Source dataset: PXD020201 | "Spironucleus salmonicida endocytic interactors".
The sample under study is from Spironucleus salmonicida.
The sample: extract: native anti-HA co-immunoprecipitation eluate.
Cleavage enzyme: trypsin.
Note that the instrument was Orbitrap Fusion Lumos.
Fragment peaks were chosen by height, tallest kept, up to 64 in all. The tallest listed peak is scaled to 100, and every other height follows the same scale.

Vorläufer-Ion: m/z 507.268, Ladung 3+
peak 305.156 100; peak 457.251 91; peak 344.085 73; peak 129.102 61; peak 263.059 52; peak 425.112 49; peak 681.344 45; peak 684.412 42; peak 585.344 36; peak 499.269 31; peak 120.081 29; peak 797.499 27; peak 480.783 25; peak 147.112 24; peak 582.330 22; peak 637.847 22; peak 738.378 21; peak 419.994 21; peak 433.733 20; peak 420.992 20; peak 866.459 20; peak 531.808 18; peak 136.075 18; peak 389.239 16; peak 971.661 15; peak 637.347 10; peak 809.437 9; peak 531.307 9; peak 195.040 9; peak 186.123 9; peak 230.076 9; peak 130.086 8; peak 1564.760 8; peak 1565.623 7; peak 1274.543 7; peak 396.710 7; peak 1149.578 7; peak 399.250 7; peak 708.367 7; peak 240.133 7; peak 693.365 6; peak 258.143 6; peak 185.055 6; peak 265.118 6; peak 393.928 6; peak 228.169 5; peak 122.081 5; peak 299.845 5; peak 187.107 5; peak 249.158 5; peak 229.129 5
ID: DNQTTYIVKPANR
Match confidence: 99%
Calculated mass: 1518.7791 Da; Share of listed intensity explained: 26%; Backbone bonds with an ion: 7 of 12; From protein: Tubulin--tyrosine ligase-like protein 9 (SS50377_15084, V6LW75); Location: 110-122; Species: Spironucleus salmonicida
Fragment assignments: 136.075 [imm Y] | 229.129 [y4++] | 230.076 [b2] | 399.250 [y7++] | 457.251 [y4] | 480.783 [y8++] | 531.307 [y9++] | 585.344 [y5] | 637.347 [y11-NH3++] | 684.412 [y6] | 797.499 [y7]